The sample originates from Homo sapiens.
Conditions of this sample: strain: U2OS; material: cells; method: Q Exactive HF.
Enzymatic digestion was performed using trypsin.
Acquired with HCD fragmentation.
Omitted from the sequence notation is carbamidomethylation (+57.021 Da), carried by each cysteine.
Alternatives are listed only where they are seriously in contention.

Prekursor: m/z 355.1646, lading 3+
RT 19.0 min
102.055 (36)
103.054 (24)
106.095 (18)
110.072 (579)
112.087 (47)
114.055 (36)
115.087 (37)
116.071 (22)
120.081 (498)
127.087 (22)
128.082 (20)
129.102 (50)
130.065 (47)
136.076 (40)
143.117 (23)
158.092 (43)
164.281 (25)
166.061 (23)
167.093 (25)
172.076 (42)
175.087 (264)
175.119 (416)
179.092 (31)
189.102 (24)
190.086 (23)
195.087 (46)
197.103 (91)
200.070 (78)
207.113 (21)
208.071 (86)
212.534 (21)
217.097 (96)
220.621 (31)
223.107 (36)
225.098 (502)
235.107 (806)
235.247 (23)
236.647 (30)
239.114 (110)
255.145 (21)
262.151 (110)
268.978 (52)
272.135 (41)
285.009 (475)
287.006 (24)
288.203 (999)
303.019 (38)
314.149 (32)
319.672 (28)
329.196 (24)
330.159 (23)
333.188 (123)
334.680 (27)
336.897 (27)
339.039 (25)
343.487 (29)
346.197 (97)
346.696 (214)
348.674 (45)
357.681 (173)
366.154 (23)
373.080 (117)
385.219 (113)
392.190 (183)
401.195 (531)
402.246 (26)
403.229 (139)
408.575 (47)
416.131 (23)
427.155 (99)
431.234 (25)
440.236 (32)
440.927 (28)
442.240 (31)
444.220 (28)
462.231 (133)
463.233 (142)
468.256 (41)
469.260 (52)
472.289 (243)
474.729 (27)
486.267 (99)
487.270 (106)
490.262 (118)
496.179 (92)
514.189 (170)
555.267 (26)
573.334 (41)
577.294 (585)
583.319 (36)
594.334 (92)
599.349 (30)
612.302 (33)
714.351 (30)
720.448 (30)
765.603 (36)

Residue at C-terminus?
Arginine (R)

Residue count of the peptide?
9 residues long.

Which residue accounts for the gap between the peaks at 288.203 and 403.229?
The match is aspartate (D): gap 115.026, residue mass 115.027.

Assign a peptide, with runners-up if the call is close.
DFSHSSDLR - confident, 99%

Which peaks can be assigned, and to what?
288.203 (y2); 235.107 (a2); 577.294 (y5); 110.072 (imm H); 401.195 (y7^2); 225.098 (int SH); 120.081 (imm F); 175.119 (y1); 392.190 (y7-H2O^2); 357.681 (y6^2); 403.229 (y3); 490.262 (y4); 385.219 (y3-H2O); 427.155 (int HSSD); 197.103 (int SH-CO); 112.087 (imm R-NH3); 348.674 (y6-H2O^2); 158.092 (y1-NH3); 714.351 (y6); 474.729 (y8^2)